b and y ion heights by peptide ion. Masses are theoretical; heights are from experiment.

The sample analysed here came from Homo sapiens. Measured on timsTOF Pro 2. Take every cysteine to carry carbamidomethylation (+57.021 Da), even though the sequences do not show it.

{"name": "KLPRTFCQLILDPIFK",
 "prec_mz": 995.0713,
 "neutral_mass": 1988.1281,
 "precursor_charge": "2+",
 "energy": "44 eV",
 "mz": [619.345, 1485.825, 504.318, 1370.798, 845.513, 903.487, 732.429, 1257.714, 1695.961],
 "intensity": [999, 899, 582, 532, 439, 302, 295, 223, 72],
 "ann": ["y5", "b12", "y4", "b11", "y7", "b7", "y6", "b10", "b14"]}

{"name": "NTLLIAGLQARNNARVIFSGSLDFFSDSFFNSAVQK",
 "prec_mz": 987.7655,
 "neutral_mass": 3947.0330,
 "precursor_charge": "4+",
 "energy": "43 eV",
 "mz": [626.387, 793.420, 555.350, 615.293, 683.409, 1055.598, 1213.169, 1099.114, 442.266, 445.277, 1142.548, 397.214, 910.037, 532.309, 853.495, 646.352, 725.910, 1155.656, 1360.238, 329.182, 1027.521, 1151.690, 1286.703, 688.828, 1376.648, 940.489, 1285.140, 1504.783, 1638.743, 1229.580],
 "intensity": [999, 837, 793, 693, 687, 668, 656, 649, 643, 599, 599, 593, 593, 587, 580, 568, 543, 537, 512, 493, 475, 450, 431, 425, 368, 350, 293, 275, 275, 206],
 "ann": ["b6", "y7", "b5", "y11²⁺", "b7", "b20²⁺", "b23²⁺", "b21²⁺", "b4", "y4", "y10", "y7²⁺", "b17²⁺", "y5", "b16²⁺", "y6", "b14²⁺", "b22²⁺", "b25²⁺", "b3", "y9", "b11", "b24²⁺", "y12²⁺", "y12", "y8", "y23²⁺", "b28²⁺", "y14", "y11"]}

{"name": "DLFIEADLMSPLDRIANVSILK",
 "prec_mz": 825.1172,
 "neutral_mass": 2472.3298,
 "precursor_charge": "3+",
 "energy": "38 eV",
 "mz": [928.519, 713.425, 1051.035, 835.487, 778.945, 1013.647, 376.187, 489.271, 669.909, 917.461, 229.118, 1049.583, 689.350, 1123.117, 673.424, 993.040, 893.001, 744.461, 618.313, 1179.659],
 "intensity": [999, 966, 947, 836, 666, 653, 627, 503, 503, 503, 477, 477, 457, 457, 438, 431, 313, 274, 163, 65],
 "ann": ["y17²⁺", "y13²⁺", "b19²⁺", "y15²⁺", "y14²⁺", "y9", "b3", "b4", "y12²⁺", "b8", "b2", "y19²⁺", "b6", "y20²⁺", "y6", "y18²⁺", "y16²⁺", "y7", "b5", "y21²⁺"]}